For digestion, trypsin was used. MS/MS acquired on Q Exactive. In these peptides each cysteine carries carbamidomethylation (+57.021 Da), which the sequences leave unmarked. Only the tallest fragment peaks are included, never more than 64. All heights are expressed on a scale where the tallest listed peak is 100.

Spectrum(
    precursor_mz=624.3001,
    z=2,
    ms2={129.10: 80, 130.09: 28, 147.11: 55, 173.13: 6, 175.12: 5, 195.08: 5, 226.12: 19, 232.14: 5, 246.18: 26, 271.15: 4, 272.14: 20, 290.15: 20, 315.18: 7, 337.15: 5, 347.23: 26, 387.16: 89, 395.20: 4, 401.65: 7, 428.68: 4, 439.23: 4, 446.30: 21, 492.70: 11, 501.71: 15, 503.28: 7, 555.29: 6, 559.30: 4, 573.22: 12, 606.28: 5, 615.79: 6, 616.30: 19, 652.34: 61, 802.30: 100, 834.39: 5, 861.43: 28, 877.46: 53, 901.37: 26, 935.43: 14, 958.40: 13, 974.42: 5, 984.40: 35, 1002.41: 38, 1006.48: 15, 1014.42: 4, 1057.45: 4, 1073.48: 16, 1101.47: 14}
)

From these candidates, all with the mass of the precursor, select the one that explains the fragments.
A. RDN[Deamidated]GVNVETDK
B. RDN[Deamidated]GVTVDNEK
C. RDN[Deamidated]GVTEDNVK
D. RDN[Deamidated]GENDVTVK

Option D: RDN[Deamidated]GENDVTVK. Count of matched b and y ions: 5 for A, 5 for B, 8 for C and 14 for D.

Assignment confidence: almost certain, 99%
Explained peaks:
ion	m/z
y1	147.11
y2	246.18
y3	347.23
y4	446.30
y8	861.43
b2	272.14
b3	387.16
b5	573.22
b7	802.30
b7(2+)	401.65
b8	901.37
b9	1002.41
b9(2+)	501.71
b10	1101.47
y1-18	129.10
y1-17	130.09
y10-18	1073.48
b9-18	984.40
b9-18(2+)	492.70
a9	974.42
prec-17(2+)	615.79